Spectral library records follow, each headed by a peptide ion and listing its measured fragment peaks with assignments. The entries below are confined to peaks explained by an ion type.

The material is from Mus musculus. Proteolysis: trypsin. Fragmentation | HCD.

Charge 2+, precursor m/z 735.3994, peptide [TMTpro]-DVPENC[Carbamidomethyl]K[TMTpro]
- 305.214, 9 <cleaved tag>
- 420.241, 67 <b1>
- 451.320, 14 <y1>
- 476.247, 2 <y5++>
- 491.315, 13 <a2>
- 519.310, 50 <b2>
- 611.351, 11 <y2>
- 616.361, 2 <b3>
- 708.368, 2 <y3-NH3>
- 725.393, 19 <y3>
- 726.886, 12 <precursor-NH3++>
- 745.404, 11 <b4>
- 854.436, 5 <y4>
- 859.445, 8 <b5>
- 934.465, 2 <y5-NH3>
- 951.489, 100 <y5>
- 991.485, 2 <a6>
- 1019.485, 6 <b6>
- 1050.557, 33 <y6>
Match confidence: 99%

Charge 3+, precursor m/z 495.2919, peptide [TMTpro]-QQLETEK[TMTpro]
- 203.103, 9 <ET-CO internal>
- 213.087, 7 <ET-H2O internal>
- 215.139, 2 <LE-CO internal>
- 225.124, 1 <LE-H2O internal>
- 231.098, 7 <ET internal>
- 243.134, 5 <LE internal>
- 281.681, 7 <y2-H2O++>
- 305.215, 11 <cleaved tag>
- 341.209, 3 <y3++>
- 405.279, 3 <a1>
- 433.273, 47 <b1>
- 451.320, 56 <y1>
- 453.265, 1 <y5-H2O++>
- 489.289, 4 <precursor-H2O+++>
- 533.338, 6 <a2>
- 544.306, 3 <b2-NH3>
- 561.331, 100 <b2>
- 580.363, 31 <y2>
- 646.422, 5 <a3>
- 657.390, 4 <b3-NH3>
- 663.400, 3 <y3-H2O>
- 674.416, 29 <b3>
- 681.410, 57 <y3>
- 775.463, 2 <a4>
- 786.432, 2 <b4-NH3>
- 792.443, 19 <y4-H2O>
- 803.459, 21 <b4>
- 810.453, 21 <y4>
- 886.496, 3 <b5-H2O>
- 904.507, 2 <b5>
- 905.526, 3 <y5-H2O>
- 923.538, 2 <y5>
Match confidence: 99%

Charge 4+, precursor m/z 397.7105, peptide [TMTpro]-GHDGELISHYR
- 136.076, 49 <imm Y>
- 158.092, 20 <y1-NH3>
- 175.119, 100 <y1>
- 238.124, 18 <y3++>
- 250.152, 25 <b2++>
- 302.099, 16 <DGE internal>
- 305.214, 37 <cleaved tag>
- 307.665, 27 <b3++>
- 310.115, 12 <HDG internal>
- 336.175, 35 <b4++>
- 338.182, 41 <y2>
- 362.236, 43 <b1>
- 400.696, 83 <b5++>
- 457.239, 19 <b6++>
- 475.241, 24 <y3>
- 499.298, 14 <b2>
- 562.272, 76 <y4>
- 675.357, 23 <y5>
Match confidence: 99%

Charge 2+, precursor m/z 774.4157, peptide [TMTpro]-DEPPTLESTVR
- 158.092, 3 <y1-NH3>
- 175.119, 20 <y1>
- 257.161, 3 <y2-NH3>
- 274.187, 3 <y2>
- 296.160, 2 <y5++>
- 305.214, 3 <cleaved tag>
- 375.235, 2 <y3>
- 409.244, 2 <PPTL internal>
- 420.241, 34 <b1>
- 445.241, 2 <y4-NH3>
- 462.267, 21 <y4>
- 521.288, 9 <a2>
- 538.288, 4 <PPTLE internal>
- 549.284, 39 <b2>
- 591.309, 2 <y5>
- 646.336, 5 <b3>
- 704.392, 3 <y6>
- 765.409, 17 <precursor-H2O++>
- 826.425, 5 <b5-H2O>
- 844.436, 9 <b5>
- 902.493, 8 <y8>
- 939.513, 3 <b6-H2O>
- 957.521, 6 <b6>
- 981.535, 3 <y9-H2O>
- 982.519, 6 <y9-NH3>
- 999.545, 100 <y9>
- 1086.562, 13 <b7>
- 1110.577, 10 <y10-H2O>
- 1128.588, 62 <y10>
- 1173.597, 2 <b8>
- 1256.631, 3 <b9-H2O>
- 1274.646, 3 <b9>
- 1355.699, 2 <b10-H2O>
- 1373.710, 4 <b10>
Match confidence: 99%

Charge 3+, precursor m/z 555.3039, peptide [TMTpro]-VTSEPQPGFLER
- 120.081, 4 <imm F>
- 155.081, 4 <PG internal>
- 175.119, 9 <y1>
- 198.124, 8 <PQ-CO internal>
- 199.071, 4 <SE-H2O internal>
- 217.082, 2 <SE internal>
- 226.118, 38 <PQ internal>
- 287.137, 1 <y2-NH3>
- 302.150, 4 <PGF internal>
- 304.161, 2 <y2>
- 305.214, 3 <cleaved tag>
- 359.698, 11 <y6++>
- 376.288, 2 <a1>
- 404.283, 12 <b1>
- 414.722, 1 <y7-H2O++>
- 417.245, 3 <y3>
- 463.741, 3 <y8-NH3++>
- 464.242, 3 <y8-NH3++ M+1>
- 472.254, 3 <y8++>
- 487.321, 2 <b2-H2O>
- 505.331, 10 <b2>
- 544.276, 2 <PGFLE internal>
- 564.314, 3 <y4>
- 564.370, 1 <a3>
- 574.352, 10 <b3-H2O>
- 592.363, 14 <b3>
- 621.335, 12 <y5>
- 693.411, 11 <a4>
- 701.363, 3 <y6-NH3>
- 703.395, 9 <b4-H2O>
- 718.388, 100 <y6>
- 721.405, 68 <b4>
- 818.459, 1 <b5>
- 829.419, 5 <y7-NH3>
- 846.447, 3 <y7>
- 918.520, 2 <a6>
- 943.499, 11 <y8>
- 946.517, 5 <b6>
Match confidence: 99%